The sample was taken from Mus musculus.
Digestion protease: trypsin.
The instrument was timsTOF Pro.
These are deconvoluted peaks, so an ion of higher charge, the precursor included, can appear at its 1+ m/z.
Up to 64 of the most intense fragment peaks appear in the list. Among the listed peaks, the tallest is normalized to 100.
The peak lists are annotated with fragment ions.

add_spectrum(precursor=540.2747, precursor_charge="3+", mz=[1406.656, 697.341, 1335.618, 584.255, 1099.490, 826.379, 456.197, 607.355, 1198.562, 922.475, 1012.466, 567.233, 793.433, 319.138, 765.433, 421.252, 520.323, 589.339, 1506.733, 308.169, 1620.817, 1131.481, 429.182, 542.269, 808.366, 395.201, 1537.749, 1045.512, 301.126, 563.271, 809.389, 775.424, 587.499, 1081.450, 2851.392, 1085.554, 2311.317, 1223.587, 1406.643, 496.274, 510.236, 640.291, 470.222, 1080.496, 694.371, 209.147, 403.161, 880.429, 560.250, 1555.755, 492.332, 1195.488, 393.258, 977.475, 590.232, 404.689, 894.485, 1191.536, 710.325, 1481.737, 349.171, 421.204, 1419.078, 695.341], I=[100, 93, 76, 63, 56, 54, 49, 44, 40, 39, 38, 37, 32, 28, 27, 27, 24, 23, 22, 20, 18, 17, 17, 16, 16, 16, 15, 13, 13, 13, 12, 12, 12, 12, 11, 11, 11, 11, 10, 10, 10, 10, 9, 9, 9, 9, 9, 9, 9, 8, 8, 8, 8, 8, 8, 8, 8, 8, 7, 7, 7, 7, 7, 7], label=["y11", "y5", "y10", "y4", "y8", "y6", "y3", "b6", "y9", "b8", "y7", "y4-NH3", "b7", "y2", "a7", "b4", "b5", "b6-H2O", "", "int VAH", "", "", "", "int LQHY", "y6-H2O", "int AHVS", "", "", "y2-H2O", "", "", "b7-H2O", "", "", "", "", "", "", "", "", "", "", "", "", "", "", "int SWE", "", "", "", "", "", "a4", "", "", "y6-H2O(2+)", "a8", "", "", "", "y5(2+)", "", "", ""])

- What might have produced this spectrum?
  LVAHVSWELQHYH (prob. 0.99)